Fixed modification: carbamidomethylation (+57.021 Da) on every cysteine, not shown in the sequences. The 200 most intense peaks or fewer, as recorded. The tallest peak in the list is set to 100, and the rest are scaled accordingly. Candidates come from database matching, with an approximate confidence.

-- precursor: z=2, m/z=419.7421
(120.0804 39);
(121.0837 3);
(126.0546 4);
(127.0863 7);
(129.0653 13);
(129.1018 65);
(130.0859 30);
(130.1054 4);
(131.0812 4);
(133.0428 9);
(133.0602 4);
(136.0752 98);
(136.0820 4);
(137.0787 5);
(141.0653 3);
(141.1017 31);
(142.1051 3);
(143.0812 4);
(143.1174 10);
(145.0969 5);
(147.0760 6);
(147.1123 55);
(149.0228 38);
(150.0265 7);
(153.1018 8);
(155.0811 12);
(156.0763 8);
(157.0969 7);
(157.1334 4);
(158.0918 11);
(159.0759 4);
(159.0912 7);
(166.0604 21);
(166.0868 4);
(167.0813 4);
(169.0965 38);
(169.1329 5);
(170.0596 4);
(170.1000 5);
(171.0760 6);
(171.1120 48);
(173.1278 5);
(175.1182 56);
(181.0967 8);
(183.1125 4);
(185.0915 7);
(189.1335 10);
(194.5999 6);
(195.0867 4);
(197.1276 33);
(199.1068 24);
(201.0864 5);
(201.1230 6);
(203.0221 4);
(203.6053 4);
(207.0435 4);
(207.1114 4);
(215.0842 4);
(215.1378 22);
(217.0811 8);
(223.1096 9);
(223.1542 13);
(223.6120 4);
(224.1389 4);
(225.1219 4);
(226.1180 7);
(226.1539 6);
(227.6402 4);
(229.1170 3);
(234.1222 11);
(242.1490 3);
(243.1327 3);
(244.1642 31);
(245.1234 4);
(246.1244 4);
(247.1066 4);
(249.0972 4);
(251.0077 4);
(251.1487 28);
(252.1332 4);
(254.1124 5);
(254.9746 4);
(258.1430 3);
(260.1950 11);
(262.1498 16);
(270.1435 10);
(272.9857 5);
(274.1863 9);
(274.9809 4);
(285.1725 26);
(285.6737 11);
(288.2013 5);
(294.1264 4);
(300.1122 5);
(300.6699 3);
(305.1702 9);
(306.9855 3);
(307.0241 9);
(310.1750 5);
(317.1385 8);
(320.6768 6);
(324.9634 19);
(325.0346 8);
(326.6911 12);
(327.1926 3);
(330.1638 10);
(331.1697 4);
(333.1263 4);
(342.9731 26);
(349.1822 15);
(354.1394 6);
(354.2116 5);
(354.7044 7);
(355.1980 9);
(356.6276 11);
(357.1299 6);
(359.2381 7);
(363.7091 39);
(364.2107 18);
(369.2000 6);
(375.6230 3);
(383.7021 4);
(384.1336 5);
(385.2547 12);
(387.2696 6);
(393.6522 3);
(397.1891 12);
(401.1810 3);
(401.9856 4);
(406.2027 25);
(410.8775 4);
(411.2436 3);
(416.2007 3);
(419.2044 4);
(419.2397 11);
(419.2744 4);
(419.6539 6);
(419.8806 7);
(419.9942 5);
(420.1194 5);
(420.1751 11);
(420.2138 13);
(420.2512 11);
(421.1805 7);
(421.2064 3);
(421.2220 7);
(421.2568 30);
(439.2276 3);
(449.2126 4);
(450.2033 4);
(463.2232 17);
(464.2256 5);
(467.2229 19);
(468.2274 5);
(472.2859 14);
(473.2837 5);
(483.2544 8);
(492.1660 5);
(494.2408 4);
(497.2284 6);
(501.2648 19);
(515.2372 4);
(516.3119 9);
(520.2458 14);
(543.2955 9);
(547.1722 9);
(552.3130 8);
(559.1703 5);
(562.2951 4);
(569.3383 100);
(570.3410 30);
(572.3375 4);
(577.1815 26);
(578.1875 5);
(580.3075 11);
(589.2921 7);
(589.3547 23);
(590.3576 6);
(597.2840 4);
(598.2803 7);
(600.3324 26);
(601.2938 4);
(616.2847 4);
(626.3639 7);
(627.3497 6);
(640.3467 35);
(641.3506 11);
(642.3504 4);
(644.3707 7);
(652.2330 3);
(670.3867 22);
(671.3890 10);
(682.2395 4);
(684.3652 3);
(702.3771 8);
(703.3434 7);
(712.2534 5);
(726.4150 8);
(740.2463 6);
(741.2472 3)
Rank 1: APTPSPVR[+14.0157]
Certainty: 35%
Competing matches: n/a
Observed mass: 837.470 Da
Matched peaks: 569.3383: y5, 169.0965: b2, 141.1017: a2, 570.3410: y5 isotope, 285.1725: y5 2+, 670.3867: y6, 349.1822: b4-H2O, 472.2859: y4, 326.6911: y6-H2O 2+, 385.2547: y3, 285.6737: y5 2+ isotope, 270.1435: b3, 189.1335: y1, 671.3890: y6 isotope, 552.3130: y5-NH3, 170.1000: b2 isotope, 288.2013: y2, 227.6402: y4-H2O 2+, 252.1332: b3-H2O, 327.1926: y6-H2O 2+ isotope, 242.1490: a3, 142.1051: a2 isotope

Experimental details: Organism of origin: Mus musculus. The study examines how pancreatic cancer-induced cachexia changes the active kinome of skeletal muscle. Mice received orthotopic pancreatic cancer cells or a sham surgery. Quadriceps muscle was collected when tumour-bearing mice showed cachexia and was profiled by kinase inhibitor bead enrichment and LC-MS/MS. Sample details: strain: C57BL/6J; material: quadriceps muscle; extract: multiplexed kinase inhibitor bead enrichment. Digestion: trypsin. Fragmentation by HCD; spectra measured on Q Exactive HF.